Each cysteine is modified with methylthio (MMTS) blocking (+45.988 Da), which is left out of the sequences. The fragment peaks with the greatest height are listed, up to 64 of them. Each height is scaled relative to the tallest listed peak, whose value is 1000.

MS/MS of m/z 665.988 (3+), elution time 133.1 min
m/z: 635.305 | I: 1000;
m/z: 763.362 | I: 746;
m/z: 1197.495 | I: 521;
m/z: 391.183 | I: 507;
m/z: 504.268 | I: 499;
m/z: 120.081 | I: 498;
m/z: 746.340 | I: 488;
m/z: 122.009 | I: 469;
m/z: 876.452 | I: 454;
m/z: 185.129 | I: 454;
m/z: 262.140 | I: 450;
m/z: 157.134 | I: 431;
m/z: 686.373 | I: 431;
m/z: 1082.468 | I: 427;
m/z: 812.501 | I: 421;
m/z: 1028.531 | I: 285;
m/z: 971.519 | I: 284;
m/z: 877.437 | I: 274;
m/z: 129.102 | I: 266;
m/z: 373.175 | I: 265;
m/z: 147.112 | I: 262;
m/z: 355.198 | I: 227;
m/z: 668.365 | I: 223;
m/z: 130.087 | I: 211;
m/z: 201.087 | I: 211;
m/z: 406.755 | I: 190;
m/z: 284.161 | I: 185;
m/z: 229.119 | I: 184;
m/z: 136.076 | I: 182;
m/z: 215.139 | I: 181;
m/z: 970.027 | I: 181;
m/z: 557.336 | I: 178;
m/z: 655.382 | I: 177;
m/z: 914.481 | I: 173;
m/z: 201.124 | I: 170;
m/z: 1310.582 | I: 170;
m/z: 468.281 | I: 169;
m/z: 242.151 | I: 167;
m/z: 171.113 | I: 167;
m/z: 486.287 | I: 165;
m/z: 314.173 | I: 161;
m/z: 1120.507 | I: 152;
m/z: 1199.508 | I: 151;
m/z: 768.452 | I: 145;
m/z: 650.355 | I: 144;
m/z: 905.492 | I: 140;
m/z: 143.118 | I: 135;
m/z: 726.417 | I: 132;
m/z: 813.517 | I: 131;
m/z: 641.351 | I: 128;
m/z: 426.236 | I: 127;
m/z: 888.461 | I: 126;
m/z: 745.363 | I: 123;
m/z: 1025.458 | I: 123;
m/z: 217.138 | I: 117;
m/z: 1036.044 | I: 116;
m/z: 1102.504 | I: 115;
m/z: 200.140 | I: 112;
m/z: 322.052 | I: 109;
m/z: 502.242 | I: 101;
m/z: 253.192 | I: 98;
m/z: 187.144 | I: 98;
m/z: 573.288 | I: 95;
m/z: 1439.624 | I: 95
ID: LASTLAELDGCLQMLEDK (99%)
Formula: C83H142N20O30S3; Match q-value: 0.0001; Protein: glutathione transferase (Gstt3, A0A8I6GKZ0); Taxon: Rattus norvegicus
Ions assigned: {"129.102": "y1-H2O", "130.087": "y1-NH3", "147.112": "y1", "157.134": "a2", "185.129": "b2", "187.144": "int. TL-CO", "201.087": "int. AE", "201.124": "int. LD-CO", "215.139": "int. TL", "229.119": "int. LD", "242.151": "int. LQ", "262.140": "y2", "314.173": "int. LAE", "322.052": "int. DGC", "355.198": "b4-H2O", "373.175": "y3-H2O", "391.183": "y3", "468.281": "b5-H2O", "486.287": "b5", "504.268": "y4", "557.336": "b6", "635.305": "y5", "668.365": "b7-H2O", "686.373": "b7", "745.363": "y6-H2O", "746.340": "y6-NH3", "763.362": "y6", "876.452": "y7", "914.481": "b9", "971.519": "b10", "1025.458": "y8", "1082.468": "y9", "1102.504": "b11-H2O", "1120.507": "b11", "1197.495": "y10", "1310.582": "y11", "1439.624": "y12"}

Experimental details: Sample organism: Rattus norvegicus. Conditions of this sample: strain: BXH6 recombinant inbred; material: liver; genotype: wild type. Digest: trypsin. The measurements used Orbitrap Exploris 480 as the mass spectrometer and HCD for fragmentation.